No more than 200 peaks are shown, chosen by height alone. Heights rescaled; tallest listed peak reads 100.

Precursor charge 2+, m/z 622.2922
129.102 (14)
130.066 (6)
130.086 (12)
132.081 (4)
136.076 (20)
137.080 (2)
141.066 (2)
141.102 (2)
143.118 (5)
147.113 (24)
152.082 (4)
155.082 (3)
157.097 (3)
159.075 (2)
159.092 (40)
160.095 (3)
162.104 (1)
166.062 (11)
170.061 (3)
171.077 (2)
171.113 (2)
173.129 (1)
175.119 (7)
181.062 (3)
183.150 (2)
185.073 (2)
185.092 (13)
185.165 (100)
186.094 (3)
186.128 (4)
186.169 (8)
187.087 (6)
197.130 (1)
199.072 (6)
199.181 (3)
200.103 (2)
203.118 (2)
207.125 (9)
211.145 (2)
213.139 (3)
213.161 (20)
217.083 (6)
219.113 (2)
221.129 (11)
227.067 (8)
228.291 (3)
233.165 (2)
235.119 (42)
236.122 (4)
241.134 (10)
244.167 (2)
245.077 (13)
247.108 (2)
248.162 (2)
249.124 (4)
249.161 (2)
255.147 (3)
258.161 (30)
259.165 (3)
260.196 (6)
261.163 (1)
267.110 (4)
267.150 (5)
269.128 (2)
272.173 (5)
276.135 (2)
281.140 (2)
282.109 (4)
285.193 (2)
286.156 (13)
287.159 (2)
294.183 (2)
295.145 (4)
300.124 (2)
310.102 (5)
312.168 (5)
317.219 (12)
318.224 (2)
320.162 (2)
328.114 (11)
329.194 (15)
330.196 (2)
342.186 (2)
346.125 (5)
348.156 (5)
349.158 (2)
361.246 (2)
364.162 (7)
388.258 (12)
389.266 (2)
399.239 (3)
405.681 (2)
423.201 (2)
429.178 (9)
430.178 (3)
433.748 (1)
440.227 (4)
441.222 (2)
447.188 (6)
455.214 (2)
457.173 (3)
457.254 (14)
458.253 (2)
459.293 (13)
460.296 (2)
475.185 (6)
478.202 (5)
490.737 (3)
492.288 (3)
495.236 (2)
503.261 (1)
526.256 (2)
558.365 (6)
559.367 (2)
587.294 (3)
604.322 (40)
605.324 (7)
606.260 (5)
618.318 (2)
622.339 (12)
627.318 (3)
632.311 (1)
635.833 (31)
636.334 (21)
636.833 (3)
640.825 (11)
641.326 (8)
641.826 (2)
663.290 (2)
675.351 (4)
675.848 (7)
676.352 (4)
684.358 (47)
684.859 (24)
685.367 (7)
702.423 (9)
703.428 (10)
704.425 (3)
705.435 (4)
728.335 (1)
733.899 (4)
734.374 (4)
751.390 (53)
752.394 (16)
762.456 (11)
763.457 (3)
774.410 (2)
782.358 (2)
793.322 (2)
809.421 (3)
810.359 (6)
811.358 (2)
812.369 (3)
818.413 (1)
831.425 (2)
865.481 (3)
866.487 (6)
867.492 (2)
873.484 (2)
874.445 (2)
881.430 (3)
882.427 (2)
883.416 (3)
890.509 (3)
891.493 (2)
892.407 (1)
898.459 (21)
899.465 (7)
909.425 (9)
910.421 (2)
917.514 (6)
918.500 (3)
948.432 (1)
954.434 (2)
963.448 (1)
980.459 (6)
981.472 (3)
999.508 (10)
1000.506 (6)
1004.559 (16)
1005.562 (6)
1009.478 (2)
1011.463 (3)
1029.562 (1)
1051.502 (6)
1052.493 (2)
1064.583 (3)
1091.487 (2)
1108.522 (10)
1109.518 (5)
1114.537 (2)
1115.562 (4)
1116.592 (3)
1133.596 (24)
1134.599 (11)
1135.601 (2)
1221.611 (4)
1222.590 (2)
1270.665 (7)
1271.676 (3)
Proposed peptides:
- EDTFFFQGPR (confidence 0.99)
Modified residues: none
Formula: C58H78N14O17
Calculated mass: 1242.5669 Da
Error: +2.3 ppm
Intensity explained: 20%
Cleavages seen: 9 of 9
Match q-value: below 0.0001
Protein match: Peptidase metallopeptidase domain-containing protein (A0A8R2AHF3)
Residues: 460-469
Taxon: Bombyx mori
Precursor neutral mass: 1242.570 Da
Order not shown by the fragments: none
Assigned peaks:
175.119,y1
217.083,a2
227.067,b2-H2O
245.077,b2
255.147,y2-NH3
272.173,y2
312.168,y3-NH3
328.114,b3-H2O
329.194,y3
330.196,y3 13C
346.125,b3
423.201,int(FFQ)
440.227,y4-NH3
441.222,y7-NH3²⁺
457.254,y4
458.253,y4 13C
475.185,b4-H2O
587.294,y5-NH3
604.322,y5
605.324,y5 13C
751.390,y6
752.394,y6 13C
881.430,y7-NH3
882.427,y7-NH3 13C
898.459,y7
899.465,y7 13C
999.508,y8
1000.506,y8 13C
1114.537,y9
Likely also present: LVWVPHENQGFVAAGIK, charge 3, m/z 622.34; its peaks: y1 147.113, b2 213.161, y2 260.196, y3 317.219, y4 388.258, b3 399.239, y5 459.293, y6 558.365, y7 705.435, y8 762.456, y9 890.509, y10 1004.559, y11 1133.596, y12 1270.665

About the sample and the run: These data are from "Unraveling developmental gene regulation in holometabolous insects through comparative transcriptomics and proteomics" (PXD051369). Biological source: Bombyx mori. Sample conditions: material: whole animal; time: pupa, day 3 post-pupation; stage: pupa. Proteolytic enzyme: trypsin. The mass spectrometer used was Orbitrap Exploris 480, with HCD as the fragmentation method.